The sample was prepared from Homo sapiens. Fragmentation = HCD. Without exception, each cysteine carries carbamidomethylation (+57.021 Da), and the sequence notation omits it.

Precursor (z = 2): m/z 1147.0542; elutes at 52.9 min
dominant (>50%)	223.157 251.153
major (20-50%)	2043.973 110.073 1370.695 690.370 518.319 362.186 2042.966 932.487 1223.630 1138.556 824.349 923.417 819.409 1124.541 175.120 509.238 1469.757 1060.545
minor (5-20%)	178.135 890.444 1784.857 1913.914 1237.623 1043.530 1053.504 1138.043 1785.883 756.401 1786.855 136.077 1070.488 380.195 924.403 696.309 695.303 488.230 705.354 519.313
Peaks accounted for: y1 +R at 175.120; y4 +MVL at 518.319; y6 +GD at 690.370; y7 +E at 819.409; y8 +L at 932.487; y9 +Q at 1060.545; y10 +Y at 1223.630; y11 +F at 1370.695; y12 +V at 1469.757; y15 +GEE at 1784.857; y16 +E at 1913.914; y17 +E at 2042.966; b2 +HI at 251.153; b3 +E at 380.195; b4 +E at 509.238; b6 +GE at 695.303; b7 +E at 824.349; b8 +V at 923.417; b9 +F at 1070.488; y9-NH3 at 1043.530; b3-H2O at 362.186; a2 at 223.157; parent-H2O++ at 1138.043; parent-NH3++ at 1138.556; Imm-H at 110.073; Imm-Y at 136.077; y17 M+1 at 2043.973
ID: HIEEGEEVFYQLEGDMVLR (0.99)
Share of listed intensity explained: 85%; Organism: Homo sapiens